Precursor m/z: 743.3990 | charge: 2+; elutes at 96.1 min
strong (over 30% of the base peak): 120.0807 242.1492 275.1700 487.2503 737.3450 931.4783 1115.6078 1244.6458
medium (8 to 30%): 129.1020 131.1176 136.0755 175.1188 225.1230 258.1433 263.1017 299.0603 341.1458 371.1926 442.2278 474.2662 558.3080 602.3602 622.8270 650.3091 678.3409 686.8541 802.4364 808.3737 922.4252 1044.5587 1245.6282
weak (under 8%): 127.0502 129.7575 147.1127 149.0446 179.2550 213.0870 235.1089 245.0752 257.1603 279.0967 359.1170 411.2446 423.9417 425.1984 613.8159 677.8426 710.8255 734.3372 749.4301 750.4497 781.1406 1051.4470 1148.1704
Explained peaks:
ion	m/z
y1	175.1188
b2-NH3	225.1230
b2	242.1492
int. EK	258.1433
b3	371.1926
b4-NH3	425.1984
b4	442.2278
y4	474.2662
y10²⁺	558.3080
y5	602.3602
y11-H2O²⁺	613.8159
y11²⁺	622.8270
y12-H2O²⁺	677.8426
y12-NH3²⁺	678.3409
y12²⁺	686.8541
y7	802.4364
y8	931.4783
y9	1044.5587
y10	1115.6078
y11	1244.6458
Peptide call: LQEAIEAEKGIER (prob. 0.99)
PTMs: none; Molecular formula: C63H108N18O23; Precursor mass error: -0.0 ppm; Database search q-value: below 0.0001; From protein: ATP synthase subunit b (TRIADDRAFT_63741, B3RRP7); Location: 142-154; Measured neutral mass: 1484.783 Da; Residues whose order the peaks leave open: A7-E8, G10-E12
Looks chimeric with: GDFDENASYPDQK, 2+, precursor 743.31. Ions: y1 147.1127, y2 275.1700, y4 487.2503, y5 650.3091, y6 737.3450, y8 922.4252

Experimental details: Sample organism: Trichoplax sp. H2. The peptides come from proteins digested with trypsin. The instrument was Q Exactive, and the fragmentation method was HCD.